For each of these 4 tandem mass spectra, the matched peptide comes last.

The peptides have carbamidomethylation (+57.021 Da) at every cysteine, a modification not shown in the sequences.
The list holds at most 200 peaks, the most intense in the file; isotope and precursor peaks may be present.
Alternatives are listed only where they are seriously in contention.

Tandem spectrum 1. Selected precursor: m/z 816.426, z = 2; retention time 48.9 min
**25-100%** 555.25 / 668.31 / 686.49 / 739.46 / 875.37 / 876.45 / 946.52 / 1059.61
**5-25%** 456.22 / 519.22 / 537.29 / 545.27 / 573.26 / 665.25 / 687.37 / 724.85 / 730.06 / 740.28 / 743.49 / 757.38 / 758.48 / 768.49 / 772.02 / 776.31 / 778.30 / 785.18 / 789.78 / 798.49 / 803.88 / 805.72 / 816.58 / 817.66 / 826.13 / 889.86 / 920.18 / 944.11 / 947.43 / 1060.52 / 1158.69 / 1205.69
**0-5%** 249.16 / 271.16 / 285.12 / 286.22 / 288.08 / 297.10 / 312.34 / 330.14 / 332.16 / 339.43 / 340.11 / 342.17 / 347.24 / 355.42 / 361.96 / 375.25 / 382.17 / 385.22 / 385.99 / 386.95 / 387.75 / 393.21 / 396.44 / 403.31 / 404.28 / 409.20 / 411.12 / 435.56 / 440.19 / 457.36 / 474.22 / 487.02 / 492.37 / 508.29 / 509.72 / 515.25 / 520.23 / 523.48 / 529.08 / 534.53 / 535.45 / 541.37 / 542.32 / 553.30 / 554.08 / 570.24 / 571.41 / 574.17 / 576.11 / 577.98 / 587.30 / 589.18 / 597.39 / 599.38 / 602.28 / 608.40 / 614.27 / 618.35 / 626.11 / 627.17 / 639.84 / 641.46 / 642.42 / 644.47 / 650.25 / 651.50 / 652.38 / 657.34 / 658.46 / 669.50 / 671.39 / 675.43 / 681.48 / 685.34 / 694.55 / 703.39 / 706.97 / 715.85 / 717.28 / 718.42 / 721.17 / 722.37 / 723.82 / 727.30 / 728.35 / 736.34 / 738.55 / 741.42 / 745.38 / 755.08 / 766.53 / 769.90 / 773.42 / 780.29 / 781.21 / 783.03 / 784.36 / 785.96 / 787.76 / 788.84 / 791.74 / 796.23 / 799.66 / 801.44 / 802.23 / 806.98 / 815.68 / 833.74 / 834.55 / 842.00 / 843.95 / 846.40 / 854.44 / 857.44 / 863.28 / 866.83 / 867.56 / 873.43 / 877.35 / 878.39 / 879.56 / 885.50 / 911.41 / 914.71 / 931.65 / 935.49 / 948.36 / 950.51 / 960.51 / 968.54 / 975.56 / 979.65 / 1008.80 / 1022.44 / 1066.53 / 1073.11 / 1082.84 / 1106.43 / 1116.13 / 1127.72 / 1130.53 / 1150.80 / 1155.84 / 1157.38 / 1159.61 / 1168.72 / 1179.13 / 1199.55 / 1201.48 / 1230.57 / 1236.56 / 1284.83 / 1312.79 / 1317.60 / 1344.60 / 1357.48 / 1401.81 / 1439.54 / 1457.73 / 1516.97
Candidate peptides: {"SVTDAVIAPLCSSVGR": "90%"}
Theoretical neutral mass: 1630.8349 Da
Intensity explained: 54%
Source protein: Caveolin-2 (CAV2, O46550)
Position in protein: 135-150
Organism: Canis lupus
Observed mass: 1630.837 Da
Ion assignments:
375.25  a4
385.22  b4-H2O
456.22  b5-H2O
457.36  b5-H2O+i
545.27  a6
555.25  b6-H2O
573.26  b6
574.17  b6+i
665.25  y6
668.31  b7-H2O
669.50  b7-H2O+i
686.49  b7
687.37  b7+i
739.46  b8-H2O
740.28  b8-H2O+i
757.38  b8
758.48  b8+i
778.30  y7
854.44  b9
875.37  y8
876.45  y8+i
946.52  y9
947.43  y9+i
1059.61  y10
1060.52  y10+i
1158.69  y11
1159.61  y11+i

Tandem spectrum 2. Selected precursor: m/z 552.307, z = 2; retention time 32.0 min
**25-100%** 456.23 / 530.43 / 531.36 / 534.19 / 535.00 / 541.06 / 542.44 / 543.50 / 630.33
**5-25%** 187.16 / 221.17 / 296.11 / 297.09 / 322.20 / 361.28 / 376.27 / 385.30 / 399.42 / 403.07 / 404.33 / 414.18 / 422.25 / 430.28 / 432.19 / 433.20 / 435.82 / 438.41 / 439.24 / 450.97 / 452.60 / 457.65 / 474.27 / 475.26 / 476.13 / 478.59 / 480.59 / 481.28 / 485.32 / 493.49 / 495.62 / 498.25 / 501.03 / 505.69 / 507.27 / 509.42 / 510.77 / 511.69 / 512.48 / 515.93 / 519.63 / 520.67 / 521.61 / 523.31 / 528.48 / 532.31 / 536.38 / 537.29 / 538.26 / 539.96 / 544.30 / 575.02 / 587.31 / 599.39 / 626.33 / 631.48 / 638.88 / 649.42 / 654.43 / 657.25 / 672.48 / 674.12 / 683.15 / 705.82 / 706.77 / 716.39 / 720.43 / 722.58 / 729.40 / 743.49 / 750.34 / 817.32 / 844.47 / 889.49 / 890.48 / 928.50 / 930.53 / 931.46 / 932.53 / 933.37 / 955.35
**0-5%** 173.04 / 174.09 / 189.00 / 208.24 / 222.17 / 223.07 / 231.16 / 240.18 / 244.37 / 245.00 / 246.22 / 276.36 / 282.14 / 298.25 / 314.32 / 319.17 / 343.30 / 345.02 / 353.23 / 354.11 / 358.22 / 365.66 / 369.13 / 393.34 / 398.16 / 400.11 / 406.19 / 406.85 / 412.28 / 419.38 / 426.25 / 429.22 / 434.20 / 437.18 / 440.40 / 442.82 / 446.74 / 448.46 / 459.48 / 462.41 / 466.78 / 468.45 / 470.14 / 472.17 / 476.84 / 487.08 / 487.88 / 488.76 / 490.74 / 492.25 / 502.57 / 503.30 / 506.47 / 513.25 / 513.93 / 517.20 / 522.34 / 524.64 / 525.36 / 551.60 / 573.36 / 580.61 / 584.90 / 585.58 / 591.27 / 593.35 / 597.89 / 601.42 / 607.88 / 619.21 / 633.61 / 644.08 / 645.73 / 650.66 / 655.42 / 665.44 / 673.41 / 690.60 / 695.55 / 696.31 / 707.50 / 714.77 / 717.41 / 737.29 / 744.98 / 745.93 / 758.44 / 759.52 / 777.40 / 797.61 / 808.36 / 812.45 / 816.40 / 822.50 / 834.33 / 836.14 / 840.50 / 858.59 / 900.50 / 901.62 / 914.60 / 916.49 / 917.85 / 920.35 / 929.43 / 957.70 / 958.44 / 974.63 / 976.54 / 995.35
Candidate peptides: {"TASTLVVADAR": "99%"}
Theoretical neutral mass: 1102.5982 Da
Intensity explained: 22%
Source protein: Vascular endothelial growth factor receptor 1 (FLT1, A0A8C0NYS8)
Position in protein: 518-528
Organism: Canis lupus
Observed mass: 1102.599 Da
Ion assignments:
246.22  y2
361.28  y3 or b4
432.19  y4
456.23  b5-H2O
474.27  b5
531.36  y5
543.50  prec-H2O²⁺
573.36  b6
630.33  y6
631.48  y6+i
654.43  b7-H2O
655.42  b7-H2O+i
672.48  b7
673.41  b7+i
743.49  y7 or b8
840.50  b9-H2O
858.59  b9
931.46  y9
932.53  y9+i

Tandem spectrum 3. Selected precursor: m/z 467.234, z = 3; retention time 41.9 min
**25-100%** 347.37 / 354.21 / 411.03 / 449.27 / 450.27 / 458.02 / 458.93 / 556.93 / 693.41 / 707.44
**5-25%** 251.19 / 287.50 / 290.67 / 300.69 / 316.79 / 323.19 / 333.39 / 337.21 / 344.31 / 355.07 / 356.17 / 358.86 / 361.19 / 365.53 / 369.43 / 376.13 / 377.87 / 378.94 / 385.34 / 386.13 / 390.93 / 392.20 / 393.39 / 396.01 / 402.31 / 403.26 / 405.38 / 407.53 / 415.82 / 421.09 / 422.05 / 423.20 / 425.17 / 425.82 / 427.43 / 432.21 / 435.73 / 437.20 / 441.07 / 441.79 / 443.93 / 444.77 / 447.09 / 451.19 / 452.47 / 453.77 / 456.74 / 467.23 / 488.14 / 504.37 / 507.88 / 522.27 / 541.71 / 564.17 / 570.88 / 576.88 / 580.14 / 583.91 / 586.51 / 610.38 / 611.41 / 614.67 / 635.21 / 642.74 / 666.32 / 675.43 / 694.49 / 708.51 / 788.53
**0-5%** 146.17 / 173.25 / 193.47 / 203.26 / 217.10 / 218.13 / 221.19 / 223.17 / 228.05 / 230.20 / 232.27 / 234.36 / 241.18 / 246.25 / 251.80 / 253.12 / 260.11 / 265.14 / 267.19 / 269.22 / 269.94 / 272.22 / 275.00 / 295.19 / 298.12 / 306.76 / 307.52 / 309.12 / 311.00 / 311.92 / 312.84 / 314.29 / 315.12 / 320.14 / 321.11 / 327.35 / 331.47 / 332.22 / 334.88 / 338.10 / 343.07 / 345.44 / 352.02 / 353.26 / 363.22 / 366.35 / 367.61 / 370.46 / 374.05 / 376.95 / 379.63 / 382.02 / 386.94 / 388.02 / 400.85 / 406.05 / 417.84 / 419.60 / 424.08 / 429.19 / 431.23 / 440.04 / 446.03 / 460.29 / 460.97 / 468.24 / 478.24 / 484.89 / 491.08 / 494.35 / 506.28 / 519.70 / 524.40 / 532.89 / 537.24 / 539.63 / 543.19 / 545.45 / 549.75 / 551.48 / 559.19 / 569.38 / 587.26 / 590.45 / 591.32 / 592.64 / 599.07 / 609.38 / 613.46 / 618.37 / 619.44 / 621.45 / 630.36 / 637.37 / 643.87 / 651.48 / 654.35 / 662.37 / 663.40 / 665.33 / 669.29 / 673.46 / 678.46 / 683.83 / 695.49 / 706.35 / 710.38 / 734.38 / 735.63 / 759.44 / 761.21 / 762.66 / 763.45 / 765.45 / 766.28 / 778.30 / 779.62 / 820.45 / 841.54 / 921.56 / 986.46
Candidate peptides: {"HSHAFLPFSGGSR": "98%"}
Theoretical neutral mass: 1398.6793 Da
Intensity explained: 22%
Observed mass: 1398.680 Da
Ion assignments:
290.67  b5²⁺
347.37  b6²⁺
354.21  y7²⁺
376.13  y4
376.95  y4+i
396.01  b7²⁺
411.03  y8²⁺
541.71  b10²⁺
580.14  b5
610.38  y6
693.41  b6
694.49  b6+i
707.44  y7
708.51  y7+i
820.45  y8

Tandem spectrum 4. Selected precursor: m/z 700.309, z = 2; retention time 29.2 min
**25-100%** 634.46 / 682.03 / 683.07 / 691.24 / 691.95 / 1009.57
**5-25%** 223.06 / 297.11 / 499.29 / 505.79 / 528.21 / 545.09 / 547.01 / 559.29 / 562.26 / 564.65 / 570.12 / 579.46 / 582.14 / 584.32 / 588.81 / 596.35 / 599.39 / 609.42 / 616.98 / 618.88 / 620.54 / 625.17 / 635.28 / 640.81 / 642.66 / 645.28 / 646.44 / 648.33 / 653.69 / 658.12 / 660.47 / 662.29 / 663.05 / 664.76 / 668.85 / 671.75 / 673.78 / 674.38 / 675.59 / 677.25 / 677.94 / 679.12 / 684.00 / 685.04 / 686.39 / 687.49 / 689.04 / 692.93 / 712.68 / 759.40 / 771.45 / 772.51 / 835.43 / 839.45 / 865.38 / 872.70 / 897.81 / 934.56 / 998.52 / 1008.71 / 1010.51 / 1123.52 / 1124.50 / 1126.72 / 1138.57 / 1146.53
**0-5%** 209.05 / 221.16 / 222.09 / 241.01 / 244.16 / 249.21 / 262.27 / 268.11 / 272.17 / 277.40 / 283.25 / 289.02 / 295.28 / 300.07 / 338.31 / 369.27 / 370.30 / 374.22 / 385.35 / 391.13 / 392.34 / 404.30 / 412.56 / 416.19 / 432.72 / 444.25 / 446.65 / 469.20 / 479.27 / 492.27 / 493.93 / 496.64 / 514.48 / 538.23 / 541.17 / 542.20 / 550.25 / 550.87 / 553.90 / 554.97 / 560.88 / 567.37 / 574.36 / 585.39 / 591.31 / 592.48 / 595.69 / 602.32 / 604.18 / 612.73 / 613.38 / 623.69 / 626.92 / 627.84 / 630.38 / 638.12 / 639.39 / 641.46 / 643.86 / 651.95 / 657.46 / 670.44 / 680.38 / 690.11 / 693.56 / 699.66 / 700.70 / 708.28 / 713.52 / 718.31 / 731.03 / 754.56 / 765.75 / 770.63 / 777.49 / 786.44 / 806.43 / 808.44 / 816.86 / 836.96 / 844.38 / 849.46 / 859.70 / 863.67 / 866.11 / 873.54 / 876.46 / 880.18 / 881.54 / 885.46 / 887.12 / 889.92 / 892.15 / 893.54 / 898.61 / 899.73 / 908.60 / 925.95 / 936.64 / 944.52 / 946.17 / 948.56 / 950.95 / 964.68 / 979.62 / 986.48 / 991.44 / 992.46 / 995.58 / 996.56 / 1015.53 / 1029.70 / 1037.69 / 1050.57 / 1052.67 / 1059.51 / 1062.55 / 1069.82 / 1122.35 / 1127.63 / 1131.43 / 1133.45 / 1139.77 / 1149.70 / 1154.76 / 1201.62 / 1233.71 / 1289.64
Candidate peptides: {"YIDTHELHEEN": "95%"}
Theoretical neutral mass: 1398.6052 Da
Intensity explained: 25%
Observed mass: 1398.603 Da
Ion assignments:
249.21  a2
391.13  y3
528.21  y4
562.26  y9²⁺
570.12  b9²⁺
618.88  y10²⁺
630.38  b5
634.46  b10²⁺
641.46  y5
691.24  prec-H2O²⁺
759.40  b6
872.70  b7
873.54  b7+i
1009.57  b8
1010.51  b8+i
1123.52  y9
1124.50  y9+i
1138.57  b9

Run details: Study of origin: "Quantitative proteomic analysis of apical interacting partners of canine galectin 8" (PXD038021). Sampled organism(s): Canis lupus familiaris. Recorded for this sample: treatment: GST-galectin 8 pull-down; extract: apical biotinylation and two-step affinity purification. Proteolytic enzyme: trypsin. MS instrument: LTQ Orbitrap Elite | fragmentation: CID. Fragment m/z values are accurate only to about 0.5.